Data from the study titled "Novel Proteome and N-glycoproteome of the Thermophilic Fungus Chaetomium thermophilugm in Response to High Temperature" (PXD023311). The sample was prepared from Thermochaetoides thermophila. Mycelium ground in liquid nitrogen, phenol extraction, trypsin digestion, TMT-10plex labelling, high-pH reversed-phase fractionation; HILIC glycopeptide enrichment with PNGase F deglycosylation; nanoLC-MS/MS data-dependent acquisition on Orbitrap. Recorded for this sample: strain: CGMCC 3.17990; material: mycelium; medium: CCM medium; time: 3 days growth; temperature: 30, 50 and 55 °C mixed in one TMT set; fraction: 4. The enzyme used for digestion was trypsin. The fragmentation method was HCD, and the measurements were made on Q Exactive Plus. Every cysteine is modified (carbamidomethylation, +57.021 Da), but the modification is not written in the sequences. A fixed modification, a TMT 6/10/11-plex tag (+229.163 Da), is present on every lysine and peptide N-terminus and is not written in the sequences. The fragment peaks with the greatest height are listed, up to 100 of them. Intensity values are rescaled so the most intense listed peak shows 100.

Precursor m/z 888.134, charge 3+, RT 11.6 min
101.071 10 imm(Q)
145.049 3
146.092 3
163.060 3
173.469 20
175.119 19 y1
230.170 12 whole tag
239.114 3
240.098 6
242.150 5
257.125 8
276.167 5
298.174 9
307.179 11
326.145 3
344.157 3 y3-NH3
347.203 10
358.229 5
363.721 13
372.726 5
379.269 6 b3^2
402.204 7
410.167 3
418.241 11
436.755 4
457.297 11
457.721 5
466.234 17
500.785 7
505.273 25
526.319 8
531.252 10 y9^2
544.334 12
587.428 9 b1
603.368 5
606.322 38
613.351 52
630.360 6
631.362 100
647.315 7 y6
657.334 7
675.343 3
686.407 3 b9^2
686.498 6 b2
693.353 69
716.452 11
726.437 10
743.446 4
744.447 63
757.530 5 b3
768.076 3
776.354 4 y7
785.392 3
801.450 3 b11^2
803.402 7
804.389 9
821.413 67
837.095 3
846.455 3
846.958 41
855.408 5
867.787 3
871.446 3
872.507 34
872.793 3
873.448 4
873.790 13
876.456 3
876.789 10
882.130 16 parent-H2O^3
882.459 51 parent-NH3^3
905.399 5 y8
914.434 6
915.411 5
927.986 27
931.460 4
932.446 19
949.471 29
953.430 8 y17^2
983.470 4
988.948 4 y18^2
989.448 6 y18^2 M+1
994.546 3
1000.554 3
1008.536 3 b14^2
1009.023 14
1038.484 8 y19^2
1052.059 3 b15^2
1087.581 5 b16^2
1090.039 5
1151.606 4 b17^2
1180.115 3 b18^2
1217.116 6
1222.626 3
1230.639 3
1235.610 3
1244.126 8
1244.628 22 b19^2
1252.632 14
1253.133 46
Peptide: KVAPTSSQNTEREESAQGER
Match confidence: almost certain
Calculated mass: 2661.3724 Da
Matched intensity: 19%
Bonds covered: 13 of 19
From protein: Uncharacterized protein (CTHT_0019470, G0S331)
Location: 66-85
Protein's organism: Chaetomium thermophilum
Neutral mass: 2661.380 Da
Stretches of unproven order: P4-N9, T10-E11